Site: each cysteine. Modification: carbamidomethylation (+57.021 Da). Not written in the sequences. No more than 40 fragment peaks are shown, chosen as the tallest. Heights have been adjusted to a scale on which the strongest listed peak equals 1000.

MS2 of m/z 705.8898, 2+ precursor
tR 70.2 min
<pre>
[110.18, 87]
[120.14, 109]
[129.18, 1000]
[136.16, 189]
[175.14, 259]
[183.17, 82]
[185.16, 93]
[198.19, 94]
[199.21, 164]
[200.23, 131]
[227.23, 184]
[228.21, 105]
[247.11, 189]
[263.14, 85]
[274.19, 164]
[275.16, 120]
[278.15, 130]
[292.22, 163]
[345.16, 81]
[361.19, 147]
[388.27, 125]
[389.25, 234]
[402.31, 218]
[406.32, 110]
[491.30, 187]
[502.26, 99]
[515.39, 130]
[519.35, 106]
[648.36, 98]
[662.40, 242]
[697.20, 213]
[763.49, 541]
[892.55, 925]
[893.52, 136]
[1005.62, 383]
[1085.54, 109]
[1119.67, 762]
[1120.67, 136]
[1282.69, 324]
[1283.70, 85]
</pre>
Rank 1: KYNIETFLGAVR (0.99)
Mods: none; Calculated monoisotopic mass: 1409.7667 Da; Precursor error: -1.2 ppm; Cleavages seen: 10 of 11; Neutral mass: 1409.765 Da
Peaks accounted for: 175.14 is y1, 345.16 is y3, 402.31 is y4, 515.39 is y5, 662.40 is y6, 763.49 is y7, 892.55 is y8, 1005.62 is y9, 1119.67 is y10, 1282.69 is y11, 292.22 is b2, 406.32 is b3, 519.35 is b4, 648.36 is b5, 388.27 is b3-H2O, 389.25 is b3-NH3, 502.26 is b4-NH3, 491.30 is a4, 274.19 is y2 or b2-H2O, 697.20 is precursor-H2O^2, 120.14 is imm. F, 136.16 is imm. Y, 893.52 is y8+i, 1120.67 is y10+i, 1283.70 is y11+i

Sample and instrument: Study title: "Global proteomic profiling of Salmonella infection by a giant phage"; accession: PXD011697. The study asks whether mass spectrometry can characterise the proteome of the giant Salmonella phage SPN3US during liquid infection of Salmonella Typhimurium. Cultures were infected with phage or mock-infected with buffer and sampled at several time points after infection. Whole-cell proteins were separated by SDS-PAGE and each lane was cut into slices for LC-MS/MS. Sample conditions: organism: Salmonella enterica serovar Typhimurium; material: cells; medium: M9CA medium with glucose. Proteolysis was carried out with trypsin. Instrument for these spectra: Orbitrap Fusion Lumos. MS2 resolution: low (0.5 m/z tolerance).